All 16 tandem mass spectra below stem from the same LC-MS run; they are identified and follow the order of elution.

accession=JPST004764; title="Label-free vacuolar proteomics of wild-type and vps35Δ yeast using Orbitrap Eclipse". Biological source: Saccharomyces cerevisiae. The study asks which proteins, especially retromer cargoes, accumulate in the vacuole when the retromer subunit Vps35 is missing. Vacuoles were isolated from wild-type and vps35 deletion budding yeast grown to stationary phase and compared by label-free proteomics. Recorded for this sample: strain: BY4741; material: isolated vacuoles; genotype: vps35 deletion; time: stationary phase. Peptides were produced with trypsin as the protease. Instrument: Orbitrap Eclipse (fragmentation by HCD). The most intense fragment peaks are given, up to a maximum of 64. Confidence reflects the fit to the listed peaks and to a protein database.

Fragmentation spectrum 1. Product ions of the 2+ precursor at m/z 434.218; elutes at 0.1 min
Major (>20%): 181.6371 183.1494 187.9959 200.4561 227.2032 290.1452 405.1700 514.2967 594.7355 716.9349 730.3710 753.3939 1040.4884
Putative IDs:
#1 HTDPIER: high
Mods: none; Formula: C36H58N12O13
Matched peaks:
| m/z | ion |
|---|---|
| 514.2967 | y4 |
| 730.3710 | y6 |

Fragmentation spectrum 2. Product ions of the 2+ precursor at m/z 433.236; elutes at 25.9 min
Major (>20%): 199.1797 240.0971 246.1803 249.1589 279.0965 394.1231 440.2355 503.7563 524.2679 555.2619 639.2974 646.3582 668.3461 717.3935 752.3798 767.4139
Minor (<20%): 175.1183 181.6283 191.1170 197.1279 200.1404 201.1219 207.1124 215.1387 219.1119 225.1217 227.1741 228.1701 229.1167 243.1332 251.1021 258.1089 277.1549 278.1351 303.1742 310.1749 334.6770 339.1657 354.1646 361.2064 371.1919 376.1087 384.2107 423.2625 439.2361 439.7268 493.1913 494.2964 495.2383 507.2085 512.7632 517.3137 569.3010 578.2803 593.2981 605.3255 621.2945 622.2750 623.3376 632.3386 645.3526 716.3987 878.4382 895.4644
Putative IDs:
#1 LLDYDVK: high
Mods: none; Formula: C40H64N8O13
Matched peaks:
| m/z | ion |
|---|---|
| 199.1797 | a2 |
| 227.1741 | b2 |
| 228.1701 | y2-H2O |
| 246.1803 | y2 |
| 361.2064 | y3 |
| 394.1231 | internal DYD |
| 493.1913 | internal DYDV |
| 507.2085 | internal LDYD |
| 524.2679 | y4 |
| 622.2750 | y5-NH3 |
| 639.2974 | y5 |
| 752.3798 | y6 |

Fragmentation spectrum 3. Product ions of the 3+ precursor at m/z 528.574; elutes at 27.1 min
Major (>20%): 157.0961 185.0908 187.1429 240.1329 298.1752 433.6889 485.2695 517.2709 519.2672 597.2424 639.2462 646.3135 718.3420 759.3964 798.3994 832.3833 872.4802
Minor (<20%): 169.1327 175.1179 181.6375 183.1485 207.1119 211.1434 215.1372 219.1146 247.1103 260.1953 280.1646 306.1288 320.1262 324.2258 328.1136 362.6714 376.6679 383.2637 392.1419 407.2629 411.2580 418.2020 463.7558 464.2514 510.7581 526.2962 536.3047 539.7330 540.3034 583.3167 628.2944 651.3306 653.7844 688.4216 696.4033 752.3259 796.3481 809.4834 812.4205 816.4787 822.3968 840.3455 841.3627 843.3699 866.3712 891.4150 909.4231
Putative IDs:
#1 DDRDHINPDDLMK: very high
Mods: none; Formula: C64H102N20O25S
Matched peaks:
| m/z | ion |
|---|---|
| 320.1262 | b5 2+ |
| 376.6679 | b6 2+ |
| 433.6889 | b7 2+ |
| 539.7330 | b9 2+ |
| 597.2424 | b10 2+ |
| 639.2462 | b5 |
| 653.7844 | b11 2+ |
| 718.3420 | y6 |
| 752.3259 | b6 |
| 832.3833 | y7 |
| 866.3712 | b7 |
Likely co-fragmented peptide: SPLLEVQDR (2+, m/z 528.79): y1 175.1179, b2 185.0908, b3 298.1752, b4 411.2580, y3 418.2020, y4 517.2709, b5 540.3034, y5 646.3135, y6 759.3964, y7 872.4802

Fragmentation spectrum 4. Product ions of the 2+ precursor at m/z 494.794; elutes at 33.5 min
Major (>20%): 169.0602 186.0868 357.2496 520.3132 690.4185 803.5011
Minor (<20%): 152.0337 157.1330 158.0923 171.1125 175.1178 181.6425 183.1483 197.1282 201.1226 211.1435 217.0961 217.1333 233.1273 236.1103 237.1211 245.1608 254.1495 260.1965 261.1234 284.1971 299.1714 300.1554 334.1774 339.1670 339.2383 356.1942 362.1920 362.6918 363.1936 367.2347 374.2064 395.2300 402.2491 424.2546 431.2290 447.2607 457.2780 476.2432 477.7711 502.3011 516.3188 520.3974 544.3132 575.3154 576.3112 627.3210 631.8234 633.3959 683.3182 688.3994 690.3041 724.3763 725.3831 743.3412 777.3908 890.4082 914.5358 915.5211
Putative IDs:
#1 GQIGIYPIK: very high
Mods: none; Formula: C47H77N11O12
Matched peaks:
| m/z | ion |
|---|---|
| 158.0923 | a2 |
| 169.0602 | b2-NH3 |
| 171.1125 | internal IG |
| 183.1483 | internal PI-CO |
| 186.0868 | b2 |
| 211.1435 | internal PI |
| 233.1273 | internal YP-CO |
| 260.1965 | y2 |
| 261.1234 | internal YP |
| 284.1971 | internal IGI |
| 299.1714 | b3 |
| 334.1774 | internal GIY |
| 339.1670 | b4-NH3 |
| 339.2383 | y3-H2O |
| 356.1942 | b4 |
| 357.2496 | y3 |
| 374.2064 | internal IYP |
| 431.2290 | internal GIYP |
| 447.2607 | internal IGIY |
| 502.3011 | y4-H2O |
| 520.3132 | y4 |
| 633.3959 | y5 |
| 690.4185 | y6 |
| 803.5011 | y7 |
| 914.5358 | y8-NH3 |

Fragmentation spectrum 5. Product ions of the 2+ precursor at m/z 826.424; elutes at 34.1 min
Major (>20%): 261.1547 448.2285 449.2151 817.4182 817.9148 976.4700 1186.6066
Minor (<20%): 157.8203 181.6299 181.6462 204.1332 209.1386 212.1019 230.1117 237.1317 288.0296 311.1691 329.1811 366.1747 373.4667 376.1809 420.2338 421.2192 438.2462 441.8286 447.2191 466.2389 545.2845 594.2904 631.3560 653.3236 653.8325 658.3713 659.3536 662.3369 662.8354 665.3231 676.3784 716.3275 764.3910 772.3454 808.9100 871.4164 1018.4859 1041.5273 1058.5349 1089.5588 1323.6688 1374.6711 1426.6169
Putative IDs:
#1 QTVHPIPDVAFADGGK: very high
Mods: none; Formula: C74H114N20O23
Matched peaks:
| m/z | ion |
|---|---|
| 204.1332 | y2 |
| 209.1386 | internal VH-CO |
| 212.1019 | b2-H2O |
| 230.1117 | b2 |
| 237.1317 | internal VH |
| 261.1547 | y3 |
| 311.1691 | b3-H2O |
| 329.1811 | b3 |
| 376.1809 | y4 |
| 438.2462 | a4 |
| 447.2191 | y5 |
| 448.2285 | b4-H2O |
| 449.2151 | b4-NH3 |
| 466.2389 | b4 |
| 545.2845 | y11 2+ |
| 594.2904 | y6 |
| 653.3236 | y13-H2O 2+ |
| 658.3713 | b6-H2O |
| 659.3536 | b6-NH3 |
| 662.3369 | y13 2+ |
| 662.8354 | y13 2+ 13C |
| 665.3231 | y7 |
| 676.3784 | b6 |
| 764.3910 | y8 |
| 817.4182 | precursor-H2O 2+ |
| 817.9148 | precursor-NH3 2+ |
| 976.4700 | y10 |
| 1041.5273 | b10-NH3 |
| 1089.5588 | y11 |
| 1186.6066 | y12 |
| 1323.6688 | y13 |
| 1374.6711 | b13-NH3 |

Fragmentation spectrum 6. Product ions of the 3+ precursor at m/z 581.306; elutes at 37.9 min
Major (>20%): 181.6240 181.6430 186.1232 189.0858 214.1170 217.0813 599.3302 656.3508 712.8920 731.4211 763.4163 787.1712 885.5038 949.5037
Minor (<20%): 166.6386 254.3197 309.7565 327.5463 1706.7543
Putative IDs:
#1 SETLNPEEIRVEGLR: high
Mods: none; Formula: C73H124N22O27
Matched peaks:
| m/z | ion |
|---|---|
| 189.0858 | a2 |
| 217.0813 | b2 |
| 599.3302 | y10 2+ |
| 656.3508 | y11 2+ |
| 712.8920 | y12 2+ |
| 763.4163 | y13 2+ |

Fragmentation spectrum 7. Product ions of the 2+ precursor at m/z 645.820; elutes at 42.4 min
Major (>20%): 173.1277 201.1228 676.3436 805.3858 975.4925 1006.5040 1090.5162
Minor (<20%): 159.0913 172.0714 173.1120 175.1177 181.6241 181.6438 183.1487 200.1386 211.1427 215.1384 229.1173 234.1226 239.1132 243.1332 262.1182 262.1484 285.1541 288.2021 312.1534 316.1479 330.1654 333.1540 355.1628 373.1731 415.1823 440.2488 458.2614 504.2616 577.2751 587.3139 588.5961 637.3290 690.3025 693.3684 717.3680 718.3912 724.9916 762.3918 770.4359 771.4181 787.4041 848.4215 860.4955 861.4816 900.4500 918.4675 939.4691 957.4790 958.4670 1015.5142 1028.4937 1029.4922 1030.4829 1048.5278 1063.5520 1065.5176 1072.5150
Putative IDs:
#1 SIDGIEVC(cam)LER: very high
Mods: carbamidomethylation on C8; Formula: C53H91N15O20S
Matched peaks:
| m/z | ion |
|---|---|
| 173.1277 | a2 |
| 175.1177 | y1 |
| 201.1228 | b2 |
| 215.1384 | internal IE-CO |
| 229.1173 | internal ID |
| 243.1332 | internal IE |
| 316.1479 | b3 |
| 330.1654 | y5-NH3 2+ |
| 355.1628 | b4-H2O |
| 373.1731 | b4 |
| 415.1823 | internal DGIE |
| 577.2751 | y4 |
| 676.3436 | y5 |
| 805.3858 | y6 |
| 900.4500 | y7-H2O |
| 918.4675 | y7 |
| 957.4790 | y8-H2O |
| 958.4670 | y8-NH3 |
| 975.4925 | y8 |
| 1072.5150 | y9-H2O |
| 1090.5162 | y9 |

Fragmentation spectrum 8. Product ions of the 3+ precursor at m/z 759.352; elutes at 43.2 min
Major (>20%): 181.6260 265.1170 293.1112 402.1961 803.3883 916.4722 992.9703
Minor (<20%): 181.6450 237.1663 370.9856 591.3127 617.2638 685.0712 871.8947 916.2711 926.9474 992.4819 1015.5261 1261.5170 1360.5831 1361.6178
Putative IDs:
#1 YELEC(cam)SNHDIVLPDSESLR: high
Mods: carbamidomethylation on C5; Formula: C96H150N26O36S
Matched peaks:
| m/z | ion |
|---|---|
| 265.1170 | a2 |
| 293.1112 | b2 |
| 402.1961 | y7 2+ |
| 591.3127 | y5 |
| 803.3883 | y7 |
| 916.4722 | y8 |
| 992.4819 | y17 2+ |
| 1015.5261 | y9 |
| 1261.5170 | b10 |
| 1360.5831 | b11 |

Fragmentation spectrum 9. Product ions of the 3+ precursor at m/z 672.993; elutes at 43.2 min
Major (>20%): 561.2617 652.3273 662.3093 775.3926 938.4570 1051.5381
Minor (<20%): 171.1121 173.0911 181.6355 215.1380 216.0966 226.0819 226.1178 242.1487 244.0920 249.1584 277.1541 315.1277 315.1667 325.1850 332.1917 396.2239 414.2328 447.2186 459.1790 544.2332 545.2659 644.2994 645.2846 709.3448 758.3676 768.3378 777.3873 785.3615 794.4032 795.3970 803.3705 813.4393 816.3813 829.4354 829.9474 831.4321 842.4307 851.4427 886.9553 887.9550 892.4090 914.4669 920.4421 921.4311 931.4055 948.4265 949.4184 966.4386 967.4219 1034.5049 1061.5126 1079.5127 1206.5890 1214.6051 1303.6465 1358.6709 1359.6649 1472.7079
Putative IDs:
#1 AVATAMNGSYLYITNDQGK: very high
Mods: none; Formula: C87H137N23O30S
Matched peaks:
| m/z | ion |
|---|---|
| 171.1121 | b2 |
| 173.0911 | internal AT |
| 215.1380 | internal IT |
| 216.0966 | internal TN |
| 242.1487 | b3 |
| 244.0920 | internal DQ |
| 249.1584 | internal YL-CO |
| 277.1541 | internal YL |
| 315.1667 | y3-NH3 |
| 325.1850 | b4-H2O |
| 332.1917 | y3 |
| 396.2239 | b5-H2O |
| 414.2328 | b5 |
| 447.2186 | y4 |
| 459.1790 | internal TNDQ |
| 544.2332 | y5-NH3 |
| 561.2617 | y5 |
| 644.2994 | y6-H2O |
| 645.2846 | y6-NH3 |
| 662.3093 | y6 |
| 758.3676 | y7-NH3 |
| 775.3926 | y7 |
| 785.3615 | b9-H2O |
| 803.3705 | b9 |
| 920.4421 | y8-H2O |
| 921.4311 | y8-NH3 |
| 938.4570 | y8 |
| 948.4265 | b10-H2O |
| 966.4386 | b10 |
| 1034.5049 | y9-NH3 |
| 1051.5381 | y9 |
| 1061.5126 | b11-H2O |
| 1079.5127 | b11 |
| 1214.6051 | y10 |
| 1472.7079 | y13 |

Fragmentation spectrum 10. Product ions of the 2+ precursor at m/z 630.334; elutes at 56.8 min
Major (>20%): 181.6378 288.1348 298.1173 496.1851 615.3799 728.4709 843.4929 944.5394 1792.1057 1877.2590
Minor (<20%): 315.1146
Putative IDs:
#1 EWTDIVEIVR: high
Mods: none; Formula: C57H90N14O18
Matched peaks:
| m/z | ion |
|---|---|
| 288.1348 | a2 |
| 298.1173 | b2-H2O |
| 615.3799 | y5 |
| 728.4709 | y6 |
| 843.4929 | y7 |
| 944.5394 | y8 |

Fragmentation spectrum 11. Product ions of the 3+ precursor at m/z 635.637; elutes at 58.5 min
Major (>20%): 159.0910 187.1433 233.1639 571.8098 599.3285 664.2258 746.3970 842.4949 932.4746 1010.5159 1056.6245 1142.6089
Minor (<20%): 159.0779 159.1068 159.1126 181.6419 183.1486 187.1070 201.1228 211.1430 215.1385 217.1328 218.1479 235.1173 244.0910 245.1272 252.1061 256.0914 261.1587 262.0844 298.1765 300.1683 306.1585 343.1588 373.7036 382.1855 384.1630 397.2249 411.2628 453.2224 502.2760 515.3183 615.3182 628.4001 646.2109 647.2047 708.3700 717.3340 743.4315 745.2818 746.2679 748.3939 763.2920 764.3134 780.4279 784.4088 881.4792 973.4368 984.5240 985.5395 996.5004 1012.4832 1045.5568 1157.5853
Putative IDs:
#1 DGTM(ox)NEVPLWFPHFAK: very high
Mods: oxidation on M4; Formula: C89H125N21O24S
Matched peaks:
| m/z | ion |
|---|---|
| 159.0779 | internal GT |
| 159.0910 | imm W |
| 183.1486 | internal PL-CO |
| 201.1228 | y2-NH3 |
| 211.1430 | internal PL |
| 217.1328 | internal FP-CO |
| 218.1479 | y2 |
| 235.1173 | internal PH |
| 244.0910 | internal NE |
| 245.1272 | internal FP |
| 256.0914 | b3-H2O |
| 262.0844 | internal M(ox)N |
| 300.1683 | y5 2+ |
| 343.1588 | internal NEV |
| 373.7036 | y6 2+ |
| 382.1855 | internal FPH |
| 397.2249 | internal PLW |
| 453.2224 | internal PHFA |
| 502.2760 | y4 |
| 571.8098 | y9 2+ |
| 599.3285 | y5 |
| 646.2109 | b6-H2O |
| 664.2258 | b6 |
| 745.2818 | b7-H2O |
| 746.2679 | b7-NH3 |
| 746.3970 | y6 |
| 763.2920 | b7 |
| 932.4746 | y7 |
| 1045.5568 | y8 |
| 1142.6089 | y9 |

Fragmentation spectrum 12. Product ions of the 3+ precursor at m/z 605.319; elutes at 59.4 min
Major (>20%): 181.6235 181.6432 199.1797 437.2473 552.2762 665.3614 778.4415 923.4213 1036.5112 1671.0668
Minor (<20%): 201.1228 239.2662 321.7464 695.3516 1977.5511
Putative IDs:
#1 TDHLNLDNLLIDVYR: high
Mods: none; Formula: C80H128N22O26
Matched peaks:
| m/z | ion |
|---|---|
| 437.2473 | y3 |
| 552.2762 | y4 |
| 665.3614 | y5 |
| 778.4415 | y6 |
| 923.4213 | b8 |
| 1036.5112 | b9 |

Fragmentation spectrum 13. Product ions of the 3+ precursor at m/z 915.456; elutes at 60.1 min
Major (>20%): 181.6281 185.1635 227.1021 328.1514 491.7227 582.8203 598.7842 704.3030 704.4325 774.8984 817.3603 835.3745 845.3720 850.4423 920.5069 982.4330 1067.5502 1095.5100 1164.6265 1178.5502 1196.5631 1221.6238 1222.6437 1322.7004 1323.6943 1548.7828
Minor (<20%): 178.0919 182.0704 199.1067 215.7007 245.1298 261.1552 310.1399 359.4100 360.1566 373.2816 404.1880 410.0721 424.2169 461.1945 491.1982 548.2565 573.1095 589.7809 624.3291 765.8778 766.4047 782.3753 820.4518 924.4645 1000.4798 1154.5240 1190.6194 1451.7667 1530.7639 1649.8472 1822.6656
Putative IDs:
#1 GHEHSSSIFITPETGPFTDPFSLIK: high
Mods: none; Formula: C126H186N30O39
Matched peaks:
| m/z | ion |
|---|---|
| 199.1067 | internal TP |
| 227.1021 | internal PE |
| 245.1298 | internal PF |
| 310.1399 | internal TPE-H2O |
| 328.1514 | internal TPE |
| 360.1566 | internal DPF |
| 373.2816 | y3 |
| 461.1945 | b4 |
| 491.1982 | internal HEHS |
| 491.7227 | b9 2+ |
| 548.2565 | b10 2+ |
| 582.8203 | y10 2+ |
| 589.7809 | b11-H2O 2+ |
| 598.7842 | b11 2+ |
| 704.4325 | y6 |
| 774.8984 | y14 2+ |
| 817.3603 | b8-H2O |
| 835.3745 | b8 |
| 920.5069 | y8 |
| 982.4330 | b9 |
| 1095.5100 | b10 |
| 1164.6265 | y10 |
| 1178.5502 | b11-H2O |
| 1196.5631 | b11 |
| 1322.7004 | y12 |
| 1323.6943 | y12 13C |
| 1451.7667 | y13 |
| 1530.7639 | y14-H2O |
| 1548.7828 | y14 |
| 1649.8472 | y15 |

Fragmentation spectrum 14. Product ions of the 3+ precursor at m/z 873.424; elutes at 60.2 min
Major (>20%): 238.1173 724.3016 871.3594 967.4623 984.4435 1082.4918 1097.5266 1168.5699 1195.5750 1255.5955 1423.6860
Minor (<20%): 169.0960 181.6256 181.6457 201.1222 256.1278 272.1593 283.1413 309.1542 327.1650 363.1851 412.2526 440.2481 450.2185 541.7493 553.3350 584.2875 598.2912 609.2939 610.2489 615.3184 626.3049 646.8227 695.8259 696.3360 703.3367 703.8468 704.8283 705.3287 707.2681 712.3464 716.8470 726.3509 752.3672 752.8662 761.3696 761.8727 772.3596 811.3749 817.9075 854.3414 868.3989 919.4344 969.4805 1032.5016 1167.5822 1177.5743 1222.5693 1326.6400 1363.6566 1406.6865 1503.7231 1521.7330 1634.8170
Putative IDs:
#1 YFYHLSGVDIPASAILFNC(cam)STDK: very high
Mods: carbamidomethylation on C19; Formula: C120H176N28O36S
Matched peaks:
| m/z | ion |
|---|---|
| 169.0960 | internal PA |
| 201.1222 | internal LS |
| 238.1173 | internal PAS-H2O |
| 256.1278 | internal PAS |
| 272.1593 | internal SAI |
| 283.1413 | a2 |
| 327.1650 | internal PASA |
| 363.1851 | y3 |
| 440.2481 | internal PASAI |
| 450.2185 | y4 |
| 541.7493 | b9 2+ |
| 553.3350 | internal PASAIL |
| 598.2912 | b10 2+ |
| 610.2489 | y5 |
| 646.8227 | b11 2+ |
| 703.3367 | y13-H2O 2+ |
| 707.2681 | y6-NH3 |
| 712.3464 | y13 2+ |
| 716.8470 | b13-H2O 2+ |
| 752.3672 | b14-H2O 2+ |
| 752.8662 | b14-H2O 2+ 13C |
| 761.3696 | b14 2+ |
| 761.8727 | b14 2+ 13C |
| 811.3749 | b6 |
| 817.9075 | b15 2+ |
| 868.3989 | b7 |
| 871.3594 | y7 |
| 967.4623 | b8 |
| 984.4435 | y8 |
| 1082.4918 | b9 |
| 1097.5266 | y9 |
| 1167.5822 | a10 |
| 1168.5699 | y10 |
| 1177.5743 | b10-H2O |
| 1195.5750 | b10 |
| 1255.5955 | y11 |
| 1326.6400 | y12 |
| 1363.6566 | b12 |
| 1423.6860 | y13 |
| 1503.7231 | b14-H2O |
| 1521.7330 | b14 |
| 1634.8170 | b15 |

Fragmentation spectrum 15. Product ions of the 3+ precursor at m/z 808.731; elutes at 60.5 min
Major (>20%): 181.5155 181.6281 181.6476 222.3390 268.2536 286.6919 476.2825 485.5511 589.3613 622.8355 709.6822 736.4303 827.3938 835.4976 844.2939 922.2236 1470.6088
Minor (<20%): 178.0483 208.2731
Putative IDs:
#1 ISIDHFNSPDSNDFVFLLSTR: high
Mods: none; Formula: C109H162N28O35
Matched peaks:
| m/z | ion |
|---|---|
| 476.2825 | y4 |
| 589.3613 | y5 |
| 736.4303 | y6 |
| 827.3938 | b7 |
| 835.4976 | y7 |

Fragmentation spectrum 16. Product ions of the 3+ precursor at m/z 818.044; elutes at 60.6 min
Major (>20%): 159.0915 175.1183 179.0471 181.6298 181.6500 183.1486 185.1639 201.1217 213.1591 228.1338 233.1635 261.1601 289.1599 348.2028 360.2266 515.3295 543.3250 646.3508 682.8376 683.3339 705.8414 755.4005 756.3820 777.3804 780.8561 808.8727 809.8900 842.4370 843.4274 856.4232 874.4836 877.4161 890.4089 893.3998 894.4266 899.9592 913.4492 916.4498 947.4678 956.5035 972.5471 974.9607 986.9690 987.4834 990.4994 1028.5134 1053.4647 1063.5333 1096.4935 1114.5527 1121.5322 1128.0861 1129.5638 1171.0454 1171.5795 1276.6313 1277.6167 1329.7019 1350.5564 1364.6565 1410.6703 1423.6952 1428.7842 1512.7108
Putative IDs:
#1 LFDEC(cam)LYTPFIYNDWRGDK: high
Mods: carbamidomethylation on C5; Formula: C114H158N26O33S
Matched peaks:
| m/z | ion |
|---|---|
| 159.0915 | imm W |
| 233.1635 | a2 |
| 261.1601 | b2 |
| 705.8414 | y11 2+ |
| 756.3820 | y12 2+ |
| 890.4089 | y7 |
| 894.4266 | y14 2+ |
| 1053.4647 | y8 |
| 1096.4935 | y17 2+ |
| 1410.6703 | y11 |